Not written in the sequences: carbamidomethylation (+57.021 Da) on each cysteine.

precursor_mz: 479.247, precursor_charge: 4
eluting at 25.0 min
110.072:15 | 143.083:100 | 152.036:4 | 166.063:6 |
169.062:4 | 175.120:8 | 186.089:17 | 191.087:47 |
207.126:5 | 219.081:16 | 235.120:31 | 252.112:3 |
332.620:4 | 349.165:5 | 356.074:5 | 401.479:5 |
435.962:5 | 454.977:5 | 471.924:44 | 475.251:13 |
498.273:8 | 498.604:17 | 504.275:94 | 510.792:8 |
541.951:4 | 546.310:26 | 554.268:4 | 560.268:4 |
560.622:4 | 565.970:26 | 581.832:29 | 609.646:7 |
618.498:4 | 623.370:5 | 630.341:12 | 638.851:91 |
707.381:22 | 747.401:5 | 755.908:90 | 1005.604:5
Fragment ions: {"y1 +R": 175.120, "y9 2+": 510.792, "y10 2+ +A": 546.310, "y11 2+ +A": 581.832, "y12 2+ +N": 638.851, "y13 2+ +H": 707.381, "y13 3+": 471.924, "y14 2+ +P": 755.908, "y14 3+": 504.275, "y16 3+ +GQ": 565.970, "y17 3+ +M": 609.646, "b2 +SM": 219.081, "y12-NH3 2+": 630.341, "y14-NH3 2+": 747.401, "a2": 191.087, "int AA": 143.083, "int GQ": 186.089, "int PH-CO": 207.126, "int PH": 235.120, "int HN": 252.112, "int PHN": 349.165, "H immonium": 110.072}
Putative peptide: SMGQPHNAAGPSPHTLRR
Assignment confidence: near certain
Also possible: none found
Modifications: none
Bonds covered: 9 of 17
Source protein: Rho GTPase-activating protein 17 (ARHGAP17, Q68EM7)
Position in protein: 614-631
Residues whose order the peaks leave open: G3-Q4, G10-R17

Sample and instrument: This one is from Homo sapiens. The peptide ions were fragmented by HCD.